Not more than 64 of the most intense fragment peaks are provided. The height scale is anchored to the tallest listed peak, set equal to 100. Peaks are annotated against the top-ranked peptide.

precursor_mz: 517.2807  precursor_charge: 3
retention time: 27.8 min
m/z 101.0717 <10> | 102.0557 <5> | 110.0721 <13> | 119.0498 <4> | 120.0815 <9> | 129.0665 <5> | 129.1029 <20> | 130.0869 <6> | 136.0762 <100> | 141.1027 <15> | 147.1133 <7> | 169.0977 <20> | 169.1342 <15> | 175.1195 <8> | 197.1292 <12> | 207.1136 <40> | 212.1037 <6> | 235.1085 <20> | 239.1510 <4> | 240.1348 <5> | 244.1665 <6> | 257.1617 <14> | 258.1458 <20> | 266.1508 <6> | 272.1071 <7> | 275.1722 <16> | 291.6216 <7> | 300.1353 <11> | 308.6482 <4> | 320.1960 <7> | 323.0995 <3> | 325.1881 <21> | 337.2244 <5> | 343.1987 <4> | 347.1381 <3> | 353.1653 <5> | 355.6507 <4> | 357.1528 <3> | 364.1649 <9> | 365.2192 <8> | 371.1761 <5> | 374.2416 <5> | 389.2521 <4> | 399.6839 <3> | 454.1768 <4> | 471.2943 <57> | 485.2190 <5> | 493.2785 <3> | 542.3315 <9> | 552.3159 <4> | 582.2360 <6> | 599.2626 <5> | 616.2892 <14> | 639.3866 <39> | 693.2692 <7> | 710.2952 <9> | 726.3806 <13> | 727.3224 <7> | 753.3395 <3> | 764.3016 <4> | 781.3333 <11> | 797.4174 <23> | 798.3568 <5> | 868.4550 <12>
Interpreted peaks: 101.0717 -> immonium Q | 129.1029 -> y1-H2O+ | 130.0869 -> y1-NH3+ | 147.1133 -> y1+ | 257.1617 -> y2-H2O+ | 258.1458 -> y2-NH3+ | 266.1508 -> int. PAP | 272.1071 -> b2+ | 275.1722 -> y2+ | 291.6216 -> b5-NH3++ | 300.1353 -> b5++ | 320.1960 -> y6++ | 325.1881 -> int. PVQ | 353.1653 -> b3-H2O+ | 355.6507 -> b6-NH3++ | 357.1528 -> int. NNQ | 364.1649 -> b6++ | 365.2192 -> int. PAPV | 371.1761 -> b3+ | 374.2416 -> y3+ | 399.6839 -> b7++ | 471.2943 -> y4+ | 485.2190 -> b4+ | 493.2785 -> int. PAPVQ | 542.3315 -> y5+ | 582.2360 -> b5-NH3+ | 599.2626 -> b5+ | 639.3866 -> y6+ | 710.2952 -> b6-NH3+ | 727.3224 -> b6+ | 781.3333 -> b7-NH3+ | 798.3568 -> b7+
Best hit: C(+39.99)KVNNQALPAPVQK
Est. probability: 0.75
Precursor neutral mass: 1548.820 Da

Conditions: Taxonomy: Equus caballus. Sample conditions: material: synovial fluid; extract: native (no depletion). Digested with trypsin. Instrument = Q Exactive.